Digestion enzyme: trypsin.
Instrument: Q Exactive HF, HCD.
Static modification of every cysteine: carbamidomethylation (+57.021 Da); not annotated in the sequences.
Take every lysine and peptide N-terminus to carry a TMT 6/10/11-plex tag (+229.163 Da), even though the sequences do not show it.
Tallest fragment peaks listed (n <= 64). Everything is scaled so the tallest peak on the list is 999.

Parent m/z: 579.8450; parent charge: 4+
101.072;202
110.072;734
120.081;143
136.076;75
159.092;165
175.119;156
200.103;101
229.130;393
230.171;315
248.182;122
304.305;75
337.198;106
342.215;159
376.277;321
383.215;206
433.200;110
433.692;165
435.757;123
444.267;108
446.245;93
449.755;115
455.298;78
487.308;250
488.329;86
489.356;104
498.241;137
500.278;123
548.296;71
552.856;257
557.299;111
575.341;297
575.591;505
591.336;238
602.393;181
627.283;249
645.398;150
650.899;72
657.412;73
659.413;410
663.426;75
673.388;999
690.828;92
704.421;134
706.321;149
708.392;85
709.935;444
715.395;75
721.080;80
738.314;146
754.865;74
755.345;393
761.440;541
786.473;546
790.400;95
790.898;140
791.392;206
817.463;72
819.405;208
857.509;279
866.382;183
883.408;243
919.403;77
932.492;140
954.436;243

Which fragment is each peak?
376.28 y1, 488.33 y4^2+, 552.86 y5^2+, 602.39 y6^2+, 659.41 y7^2+, 709.94 y8^2+, 444.27 b2, 591.34 b3, 704.42 b4, 761.44 b5, 449.76 b6^2+, 500.28 b7^2+, 557.30 b8^2+, 650.90 y7-NH3^2+, 548.30 b8-H2O^2+, 575.34 precursor-H2O^4+, 575.59 precursor-NH3^4+, 110.07 immonium H, 120.08 immonium F, 230.17 intact tag

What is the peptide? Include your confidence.
DVFLGHTNVEEIKK (confidence 98%)
Probable co-eluting peptide: LSGWLAQQEDAHR/3 at m/z 580.64, with 175.12 y1, 383.22 y3, 487.31 b3, 498.24 y4, 627.28 y5, 673.39 b4, 755.35 y6, 786.47 b5, 857.51 b6, 883.41 y7, 954.44 y8